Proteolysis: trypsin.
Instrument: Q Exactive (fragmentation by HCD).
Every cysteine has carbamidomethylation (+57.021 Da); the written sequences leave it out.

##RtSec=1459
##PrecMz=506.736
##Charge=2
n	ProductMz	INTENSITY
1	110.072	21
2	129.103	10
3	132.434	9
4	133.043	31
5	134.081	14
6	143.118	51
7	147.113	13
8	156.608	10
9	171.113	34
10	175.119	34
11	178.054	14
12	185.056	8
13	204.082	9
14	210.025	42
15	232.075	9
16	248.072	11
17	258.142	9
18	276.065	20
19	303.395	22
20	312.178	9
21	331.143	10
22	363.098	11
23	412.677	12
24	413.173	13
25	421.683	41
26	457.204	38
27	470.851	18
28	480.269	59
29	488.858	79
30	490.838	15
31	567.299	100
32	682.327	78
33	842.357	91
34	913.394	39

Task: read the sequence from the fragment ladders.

The precursor appears at m/z 506.736 with charge 2+; its neutral mass is 1011.457 Da.

y ions read from the C-terminal end; the starting point is water plus a proton (19.018):
y1 175.119: +156.101 = R
y2 312.178: +137.059 = H
y4 480.269: +168.091 = possibly A + P
y5 567.299: +87.030 = S
y6 682.327: +115.028 = D
y7 842.357: +160.030 = C(+57.02)
y8 913.394: +71.037 = A
Intact peptide (MH+) less the final y ion: 99.07 = V

From a start of one proton (1.007), the b ions read from the N-terminal end:
b2 171.113: +170.106 = possibly A + V, or G + L/I
b3 331.143: +160.030 = C(+57.02)

That gives VACDS[168.091 Da]HR; these steps do not settle the rest.

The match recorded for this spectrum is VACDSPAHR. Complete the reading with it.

168.091 Da is PA, whose residues add up to 168.090.
Total: 1011.456 Da calculated, 1011.457 Da from the precursor.

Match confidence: 99%
Peaks accounted for: 175.119 is y1; 312.178 is y2; 480.269 is y4; 567.299 is y5; 682.327 is y6; 842.357 is y7; 421.683 is y7²⁺; 913.394 is y8; 457.204 is y8²⁺; 171.113 is b2; 331.143 is b3; 412.677 is y7-H2O²⁺; 413.173 is y7-NH3²⁺; 143.118 is a2; 204.082 is internal AC-CO; 232.075 is internal AC; 248.072 is internal CD-CO; 276.065 is internal CD; 363.098 is internal CDS; 110.072 is immonium H; 133.043 is immonium C(cam)